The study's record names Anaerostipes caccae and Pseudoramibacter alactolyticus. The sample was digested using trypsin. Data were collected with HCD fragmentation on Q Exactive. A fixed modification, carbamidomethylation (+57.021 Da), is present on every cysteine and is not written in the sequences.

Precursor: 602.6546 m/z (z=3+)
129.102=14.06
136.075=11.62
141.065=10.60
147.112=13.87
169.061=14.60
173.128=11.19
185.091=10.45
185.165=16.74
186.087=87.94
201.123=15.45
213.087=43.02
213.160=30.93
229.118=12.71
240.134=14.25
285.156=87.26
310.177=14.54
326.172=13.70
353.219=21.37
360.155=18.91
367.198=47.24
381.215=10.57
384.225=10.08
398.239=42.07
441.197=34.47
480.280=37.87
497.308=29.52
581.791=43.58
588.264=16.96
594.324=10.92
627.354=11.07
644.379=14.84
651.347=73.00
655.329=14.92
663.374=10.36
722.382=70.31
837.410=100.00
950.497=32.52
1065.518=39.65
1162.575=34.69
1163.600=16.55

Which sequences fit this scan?
1. ANVLVFPDLDAGNIGYK (99%)

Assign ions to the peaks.
837.410: y8
186.087: b2
285.156: b3
651.347: y6
722.382: y7
367.198: y3
581.791: y11(2+)
213.087: PD internal
398.239: b4
1065.518: y10
480.280: y4
1162.575: y11
441.197: PDLD internal
950.497: y9
213.160: VL internal
497.308: b5
360.155: FPD internal
185.165: VL-CO internal
201.123: DL-CO internal
655.329: y12(2+)
644.379: b6
169.061: b2-NH3
310.177: y2
129.102: y1-H2O
147.112: y1
326.172: PDL internal
229.118: DL internal
136.075: immonium Y
627.354: b6-NH3
594.324: y5
381.215: b4-NH3
185.091: PD-CO internal

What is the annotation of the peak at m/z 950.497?
The peak at m/z 950.497 is assigned to y9, which represents the last 9 residues (LDAGNIGYK), charge 1+.

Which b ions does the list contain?
b2, b3, b4, b5 and b6.